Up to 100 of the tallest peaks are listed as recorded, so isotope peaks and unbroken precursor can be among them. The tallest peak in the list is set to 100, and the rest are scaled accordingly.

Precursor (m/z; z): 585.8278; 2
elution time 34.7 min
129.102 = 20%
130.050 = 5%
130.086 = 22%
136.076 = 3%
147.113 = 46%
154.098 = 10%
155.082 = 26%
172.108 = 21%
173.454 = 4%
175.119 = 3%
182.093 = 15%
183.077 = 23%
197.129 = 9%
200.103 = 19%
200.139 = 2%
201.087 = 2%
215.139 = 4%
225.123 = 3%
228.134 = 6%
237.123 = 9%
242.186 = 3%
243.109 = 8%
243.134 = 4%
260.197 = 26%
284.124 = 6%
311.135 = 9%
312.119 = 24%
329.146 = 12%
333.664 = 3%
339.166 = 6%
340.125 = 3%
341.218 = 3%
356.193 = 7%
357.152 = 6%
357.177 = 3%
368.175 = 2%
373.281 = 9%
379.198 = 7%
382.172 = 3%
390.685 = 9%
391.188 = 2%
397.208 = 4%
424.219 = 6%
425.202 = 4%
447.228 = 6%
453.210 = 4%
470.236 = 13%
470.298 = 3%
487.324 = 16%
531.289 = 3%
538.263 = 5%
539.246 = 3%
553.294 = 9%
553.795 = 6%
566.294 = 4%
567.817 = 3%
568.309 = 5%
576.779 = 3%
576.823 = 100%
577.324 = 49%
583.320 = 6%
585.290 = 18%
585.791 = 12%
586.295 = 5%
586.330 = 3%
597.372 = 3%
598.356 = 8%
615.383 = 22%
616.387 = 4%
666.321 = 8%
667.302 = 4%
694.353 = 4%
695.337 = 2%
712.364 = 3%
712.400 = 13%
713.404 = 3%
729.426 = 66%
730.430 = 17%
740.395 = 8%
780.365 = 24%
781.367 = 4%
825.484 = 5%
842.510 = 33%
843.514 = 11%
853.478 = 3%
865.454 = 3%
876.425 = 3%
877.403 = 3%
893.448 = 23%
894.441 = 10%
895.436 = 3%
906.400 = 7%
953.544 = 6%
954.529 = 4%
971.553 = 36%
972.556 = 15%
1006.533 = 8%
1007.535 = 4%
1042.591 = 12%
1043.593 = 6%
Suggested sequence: QAELNQNLIK
Chance of being right: 0.99
Chemical formula: C50H87N15O17
Theoretical neutral mass: 1169.6404 Da
Error: +0.5 ppm
Matched intensity: 77%
Bonds covered: 9 of 9
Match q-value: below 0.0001
Organism: Sulfurospirillum multivorans
Measured neutral mass: 1169.641 Da
Order taken from the database: none
Explained peaks: y1-18 = 129.102; y1-17 = 130.086; y1 = 147.113; a2 = 172.108; b2-18 = 182.093; b2-17 = 183.077; b2 = 200.103; LN-28 internal = 200.139; AE internal = 201.087; EL-28 internal = 215.139; EL-18 internal = 225.123; LN internal = 228.134; y2-18 = 242.186; NQ internal = 243.109; EL internal = 243.134; y2 = 260.197; b3-18 = 311.135; b3-17 = 312.119; b3 = 329.146; ELN-18 internal = 339.166; NLI internal = 341.218; LNQ internal = 356.193; NQN internal = 357.152; ELN internal = 357.177; y3 = 373.281; b4-18 = 424.219; b4-17 = 425.202; LNQN internal = 470.236; y4-17 = 470.298; y4 = 487.324; b5-18 = 538.263; b5-17 = 539.246; p-18^2+ = 576.823; p-18^2+ isotope = 577.324; y5-17 = 598.356; y5 = 615.383; y5 isotope = 616.387; b6-18 = 666.321; b6-17 = 667.302; y6-17 = 712.400; y6-17 isotope = 713.404; y6 = 729.426; y6 isotope = 730.430; b7-18 = 780.365; b7-18 isotope = 781.367; y7-17 = 825.484; y7 = 842.510; y7 isotope = 843.514; b8-18 = 893.448; y8-18 = 953.544; y8-17 = 954.529; y8 = 971.553; y8 isotope = 972.556; b9-18 = 1006.533; b9-18 isotope = 1007.535; y9 = 1042.591; y9 isotope = 1043.593

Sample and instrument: Species in the dataset: Sulfurospirillum multivorans and Sulfurospirillum cavolei NBRC 109482. For digestion, trypsin was used. Mass spectrometer: Orbitrap Fusion. Fragmentation method: HCD.